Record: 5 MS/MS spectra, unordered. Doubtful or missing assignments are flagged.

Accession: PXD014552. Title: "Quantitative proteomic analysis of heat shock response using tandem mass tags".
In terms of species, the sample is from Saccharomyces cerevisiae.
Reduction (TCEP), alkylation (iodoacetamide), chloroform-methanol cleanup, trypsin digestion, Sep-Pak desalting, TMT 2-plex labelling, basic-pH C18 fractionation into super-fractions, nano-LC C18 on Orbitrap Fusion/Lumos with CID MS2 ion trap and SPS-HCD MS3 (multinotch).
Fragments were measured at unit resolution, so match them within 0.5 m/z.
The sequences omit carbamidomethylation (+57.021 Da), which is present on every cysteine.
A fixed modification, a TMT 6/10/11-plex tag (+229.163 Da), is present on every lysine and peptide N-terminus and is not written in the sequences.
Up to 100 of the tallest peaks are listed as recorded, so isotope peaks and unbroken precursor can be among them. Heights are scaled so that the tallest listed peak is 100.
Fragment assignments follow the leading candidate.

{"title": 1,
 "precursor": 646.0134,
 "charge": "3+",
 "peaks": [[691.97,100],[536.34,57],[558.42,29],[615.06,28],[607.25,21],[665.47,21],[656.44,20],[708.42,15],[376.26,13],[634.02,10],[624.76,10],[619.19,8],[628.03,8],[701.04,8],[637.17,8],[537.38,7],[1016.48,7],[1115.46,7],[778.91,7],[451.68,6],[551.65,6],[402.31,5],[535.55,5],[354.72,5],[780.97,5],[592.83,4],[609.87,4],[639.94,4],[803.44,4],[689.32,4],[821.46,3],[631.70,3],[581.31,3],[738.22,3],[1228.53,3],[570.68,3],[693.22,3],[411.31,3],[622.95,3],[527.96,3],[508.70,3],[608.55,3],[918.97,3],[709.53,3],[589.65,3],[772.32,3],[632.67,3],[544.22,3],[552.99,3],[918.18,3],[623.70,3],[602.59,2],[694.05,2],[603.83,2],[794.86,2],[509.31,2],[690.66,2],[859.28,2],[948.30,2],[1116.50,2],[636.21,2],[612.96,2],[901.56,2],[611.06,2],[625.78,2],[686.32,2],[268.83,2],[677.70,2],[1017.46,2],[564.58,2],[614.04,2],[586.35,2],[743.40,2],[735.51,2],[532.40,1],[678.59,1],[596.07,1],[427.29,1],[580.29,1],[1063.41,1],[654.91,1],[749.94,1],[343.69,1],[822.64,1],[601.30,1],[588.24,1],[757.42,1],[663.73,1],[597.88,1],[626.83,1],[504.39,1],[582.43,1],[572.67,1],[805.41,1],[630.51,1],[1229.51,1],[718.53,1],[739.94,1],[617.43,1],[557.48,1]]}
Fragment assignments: 376.26 (y1 +K) | 536.34 (y2 +C) | 607.25 (y3 +A) | 708.42 (y4 +T) | 354.72 (y4^2) | 821.46 (y5 +L) | 1016.48 (b6) | 508.70 (b6^2) | 1115.46 (b7 +V) | 1228.53 (b8 +L) | 615.06 (b8^2) | 665.47 (b9^2 +T) | 701.04 (b10^2 +A) | 780.97 (b11^2 +C) | 803.44 (y5-H2O) | 656.44 (b9-H2O^2) | 691.97 (b10-H2O^2) | 558.42 (b7^2 or a3) | 537.38 (y2 13C) | 709.53 (y4 13C) | 822.64 (y5 13C) | 1017.46 (b6 13C) | 1116.50 (b7 13C) | 1229.51 (b8 13C)
Top candidate: LNEWEDVLTACK
Certainty: 0.99
Intensity explained: 63% | Precursor neutral mass: 1935.018 Da

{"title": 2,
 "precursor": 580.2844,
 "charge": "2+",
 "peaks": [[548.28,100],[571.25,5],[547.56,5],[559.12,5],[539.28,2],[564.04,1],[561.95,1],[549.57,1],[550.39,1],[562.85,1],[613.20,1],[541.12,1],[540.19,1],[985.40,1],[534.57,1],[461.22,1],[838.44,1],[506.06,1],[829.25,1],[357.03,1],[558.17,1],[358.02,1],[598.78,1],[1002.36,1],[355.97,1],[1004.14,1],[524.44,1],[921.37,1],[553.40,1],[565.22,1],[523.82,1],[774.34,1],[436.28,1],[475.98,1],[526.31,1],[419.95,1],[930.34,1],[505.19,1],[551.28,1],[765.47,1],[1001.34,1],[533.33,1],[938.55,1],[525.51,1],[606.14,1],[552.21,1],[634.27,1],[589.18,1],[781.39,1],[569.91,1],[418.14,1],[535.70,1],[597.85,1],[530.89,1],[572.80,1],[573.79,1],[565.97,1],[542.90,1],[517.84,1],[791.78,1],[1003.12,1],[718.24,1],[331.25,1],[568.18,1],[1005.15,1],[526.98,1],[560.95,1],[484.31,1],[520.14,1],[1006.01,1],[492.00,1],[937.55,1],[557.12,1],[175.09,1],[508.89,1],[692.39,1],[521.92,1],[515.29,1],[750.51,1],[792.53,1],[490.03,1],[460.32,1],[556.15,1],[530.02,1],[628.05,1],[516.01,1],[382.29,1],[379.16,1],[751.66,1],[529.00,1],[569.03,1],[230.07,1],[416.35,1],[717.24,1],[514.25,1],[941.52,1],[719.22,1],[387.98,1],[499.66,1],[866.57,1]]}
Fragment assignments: none
Top candidate: unknown
Precursor neutral mass: 1158.554 Da

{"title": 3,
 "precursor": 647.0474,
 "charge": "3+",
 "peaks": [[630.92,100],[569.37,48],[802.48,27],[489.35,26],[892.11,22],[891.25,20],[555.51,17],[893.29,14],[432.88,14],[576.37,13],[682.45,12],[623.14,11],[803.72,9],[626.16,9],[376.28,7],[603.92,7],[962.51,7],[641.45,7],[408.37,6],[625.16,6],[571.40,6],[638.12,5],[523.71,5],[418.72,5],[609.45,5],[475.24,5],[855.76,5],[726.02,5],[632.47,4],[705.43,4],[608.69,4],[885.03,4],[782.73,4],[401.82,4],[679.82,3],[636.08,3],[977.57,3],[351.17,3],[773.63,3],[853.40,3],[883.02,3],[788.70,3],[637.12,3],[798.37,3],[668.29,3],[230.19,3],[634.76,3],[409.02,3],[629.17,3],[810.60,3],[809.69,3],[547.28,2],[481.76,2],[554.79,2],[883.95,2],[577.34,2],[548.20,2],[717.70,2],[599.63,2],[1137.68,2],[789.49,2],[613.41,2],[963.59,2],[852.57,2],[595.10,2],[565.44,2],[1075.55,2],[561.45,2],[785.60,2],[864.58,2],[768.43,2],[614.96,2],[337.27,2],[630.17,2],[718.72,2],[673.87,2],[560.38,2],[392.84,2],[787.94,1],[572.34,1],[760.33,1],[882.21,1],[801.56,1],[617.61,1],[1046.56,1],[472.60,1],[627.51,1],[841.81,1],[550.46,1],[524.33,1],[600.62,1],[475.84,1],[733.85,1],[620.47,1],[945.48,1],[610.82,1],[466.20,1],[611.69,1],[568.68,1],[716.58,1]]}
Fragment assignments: 376.28 (y1 +K) | 489.35 (y2 +L) | 576.37 (y3 +S) | 705.43 (y4 +E) | 802.48 (y5 +P) | 401.82 (y5^2) | 962.51 (y6 +C) | 481.76 (y6^2) | 432.88 (b3^2 +NKY) | 977.57 (b4 +L) | 1137.68 (b5 +C) | 569.37 (b5^2) | 682.45 (b7^2 +PE) | 726.02 (b8^2 +S) | 577.34 (y3 13C) | 963.59 (y6 13C)
Top candidate: NKYLCPESLK
Certainty: 0.99
Intensity explained: 31% | Precursor neutral mass: 1938.120 Da

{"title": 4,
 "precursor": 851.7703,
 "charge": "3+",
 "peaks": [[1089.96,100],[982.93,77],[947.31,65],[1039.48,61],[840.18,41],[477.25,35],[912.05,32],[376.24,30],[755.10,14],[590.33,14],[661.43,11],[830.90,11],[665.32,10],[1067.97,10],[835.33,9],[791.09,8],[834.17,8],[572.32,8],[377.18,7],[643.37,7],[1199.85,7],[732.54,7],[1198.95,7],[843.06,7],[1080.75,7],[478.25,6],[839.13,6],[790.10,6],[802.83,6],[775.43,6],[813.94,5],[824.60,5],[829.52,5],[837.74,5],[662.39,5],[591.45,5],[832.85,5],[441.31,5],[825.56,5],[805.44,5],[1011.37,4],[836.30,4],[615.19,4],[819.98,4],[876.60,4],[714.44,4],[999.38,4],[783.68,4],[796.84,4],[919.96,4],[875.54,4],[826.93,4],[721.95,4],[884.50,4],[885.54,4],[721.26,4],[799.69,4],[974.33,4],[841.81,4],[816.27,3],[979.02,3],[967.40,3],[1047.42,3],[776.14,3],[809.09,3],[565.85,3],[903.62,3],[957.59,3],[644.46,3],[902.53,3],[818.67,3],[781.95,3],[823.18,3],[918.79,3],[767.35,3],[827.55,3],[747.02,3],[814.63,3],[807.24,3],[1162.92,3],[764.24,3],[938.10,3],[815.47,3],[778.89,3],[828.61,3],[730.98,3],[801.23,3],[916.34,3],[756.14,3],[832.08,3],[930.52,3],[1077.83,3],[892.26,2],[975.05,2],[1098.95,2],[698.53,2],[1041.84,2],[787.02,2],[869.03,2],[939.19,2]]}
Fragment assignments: none
Top candidate: no reliable match
Precursor neutral mass: 2552.289 Da

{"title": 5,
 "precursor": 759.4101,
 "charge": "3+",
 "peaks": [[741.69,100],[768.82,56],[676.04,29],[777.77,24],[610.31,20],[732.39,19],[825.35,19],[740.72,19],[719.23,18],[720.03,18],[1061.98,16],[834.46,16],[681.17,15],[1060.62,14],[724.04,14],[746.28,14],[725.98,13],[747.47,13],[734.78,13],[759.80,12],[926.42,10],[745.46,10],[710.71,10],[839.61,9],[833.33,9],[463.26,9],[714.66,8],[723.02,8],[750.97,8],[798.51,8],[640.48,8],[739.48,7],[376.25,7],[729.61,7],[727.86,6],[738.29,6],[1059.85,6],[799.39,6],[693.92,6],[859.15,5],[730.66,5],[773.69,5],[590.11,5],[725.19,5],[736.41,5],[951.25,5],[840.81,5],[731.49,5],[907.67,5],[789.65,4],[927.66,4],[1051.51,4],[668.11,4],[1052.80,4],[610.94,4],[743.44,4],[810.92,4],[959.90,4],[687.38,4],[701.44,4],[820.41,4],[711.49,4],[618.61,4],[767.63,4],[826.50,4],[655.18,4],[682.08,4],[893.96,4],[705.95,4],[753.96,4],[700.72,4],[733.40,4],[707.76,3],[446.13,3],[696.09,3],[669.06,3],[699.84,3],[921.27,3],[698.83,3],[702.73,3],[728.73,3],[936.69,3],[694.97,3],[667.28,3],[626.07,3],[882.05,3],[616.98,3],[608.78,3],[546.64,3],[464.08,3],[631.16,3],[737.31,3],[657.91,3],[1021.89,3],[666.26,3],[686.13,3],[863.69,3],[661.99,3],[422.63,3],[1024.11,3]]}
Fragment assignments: 376.25 (y1 +K) | 463.26 (y2 +S) | 610.31 (y3 +F) | 681.17 (y4 +A) | 768.82 (y5 +S) | 839.61 (y6 +A) | 926.42 (y7 +S) | 676.04 (b8^2) | 719.23 (b9^2 +S) | 464.08 (y2 13C) | 682.08 (y4 13C) | 840.81 (y6 13C)
Top candidate: QKECSSTASASAFSK
Certainty: 0.99
Intensity explained: 22% | Precursor neutral mass: 2275.208 Da